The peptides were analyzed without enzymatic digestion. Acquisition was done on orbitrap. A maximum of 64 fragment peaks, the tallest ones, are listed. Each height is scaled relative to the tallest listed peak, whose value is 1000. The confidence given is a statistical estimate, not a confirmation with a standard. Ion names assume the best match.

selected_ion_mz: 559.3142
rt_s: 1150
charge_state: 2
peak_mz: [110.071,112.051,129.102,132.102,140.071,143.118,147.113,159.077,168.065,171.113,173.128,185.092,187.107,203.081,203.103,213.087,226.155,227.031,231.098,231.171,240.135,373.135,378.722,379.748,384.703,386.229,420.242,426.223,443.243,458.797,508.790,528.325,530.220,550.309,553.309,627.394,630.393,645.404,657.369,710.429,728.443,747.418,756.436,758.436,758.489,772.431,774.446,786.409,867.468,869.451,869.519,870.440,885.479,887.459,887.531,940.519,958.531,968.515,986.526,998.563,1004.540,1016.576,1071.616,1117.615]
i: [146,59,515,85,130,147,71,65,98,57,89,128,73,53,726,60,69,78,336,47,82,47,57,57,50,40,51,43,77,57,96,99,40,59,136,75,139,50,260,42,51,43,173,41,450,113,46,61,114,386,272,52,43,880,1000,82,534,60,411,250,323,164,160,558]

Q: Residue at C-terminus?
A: It is leucine or isoleucine (L/I).

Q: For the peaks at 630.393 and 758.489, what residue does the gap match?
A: Subtraction gives 128.096, which matches the residue mass of lysine (K) (128.095).

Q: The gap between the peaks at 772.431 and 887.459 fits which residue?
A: Spacing 115.028 -> aspartate (D), residue mass 115.027.

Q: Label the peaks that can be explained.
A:
y(1) +L 132.102
y(2) +V 231.171
y(5) +RKD 630.393
y(6) +K 758.489
y(6)²⁺ 379.748
y(7) +E 887.531
y(8) +E 1016.576
y(8)²⁺ 508.790
b(2) +TE 231.098
b(6) 772.431
b(7) +D 887.459
b(8) +V 986.526
y(7)-H2O 869.519
y(8)-H2O 998.563
b(2)-H2O 213.087
b(7)-H2O 869.451
b(8)-H2O 968.515
a(2) 203.103
a(8) 958.531
p-H2O²⁺ 550.309
p 1117.615
internal-KRKD 528.325

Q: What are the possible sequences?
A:
1. TEEKRKDVL: very high, 99%

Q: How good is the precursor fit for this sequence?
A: The mass error is 0.0 ppm, as the calculated m/z is 559.3142.